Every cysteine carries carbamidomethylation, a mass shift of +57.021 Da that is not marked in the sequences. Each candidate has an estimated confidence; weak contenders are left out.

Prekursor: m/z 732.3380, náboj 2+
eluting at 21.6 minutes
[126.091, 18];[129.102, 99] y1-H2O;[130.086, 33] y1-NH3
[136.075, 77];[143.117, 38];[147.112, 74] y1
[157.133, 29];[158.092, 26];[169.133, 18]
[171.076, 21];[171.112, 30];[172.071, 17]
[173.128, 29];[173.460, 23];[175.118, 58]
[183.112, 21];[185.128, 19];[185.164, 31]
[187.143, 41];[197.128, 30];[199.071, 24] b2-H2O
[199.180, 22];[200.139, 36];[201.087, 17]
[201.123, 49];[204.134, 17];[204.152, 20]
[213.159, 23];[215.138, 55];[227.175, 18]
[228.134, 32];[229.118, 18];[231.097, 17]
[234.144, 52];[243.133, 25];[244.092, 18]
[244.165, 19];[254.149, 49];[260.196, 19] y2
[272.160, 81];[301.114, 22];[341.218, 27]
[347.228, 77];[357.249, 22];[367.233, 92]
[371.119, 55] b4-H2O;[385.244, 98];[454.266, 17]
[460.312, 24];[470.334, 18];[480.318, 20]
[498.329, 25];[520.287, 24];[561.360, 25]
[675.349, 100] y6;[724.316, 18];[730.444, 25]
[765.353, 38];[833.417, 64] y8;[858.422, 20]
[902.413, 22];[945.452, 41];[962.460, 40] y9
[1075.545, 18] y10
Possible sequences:
1) ESGDLEGTPGCTLK 0.90
PTMs: only the fixed ones
Precursor error: +0.3 ppm
Intensity explained: 23%
Backbone bonds with an ion: 6 of 13
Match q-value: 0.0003
Measured neutral mass: 1462.661 Da
Order not shown by the fragments: E1-D4, G7-T8, P9-T12

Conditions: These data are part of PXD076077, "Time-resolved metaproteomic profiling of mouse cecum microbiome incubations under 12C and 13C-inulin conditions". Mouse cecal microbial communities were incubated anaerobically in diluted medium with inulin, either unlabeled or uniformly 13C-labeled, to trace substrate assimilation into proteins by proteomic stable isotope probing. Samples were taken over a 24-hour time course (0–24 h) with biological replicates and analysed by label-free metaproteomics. The protease used was trypsin. Instrument and fragmentation method: Orbitrap Fusion, HCD.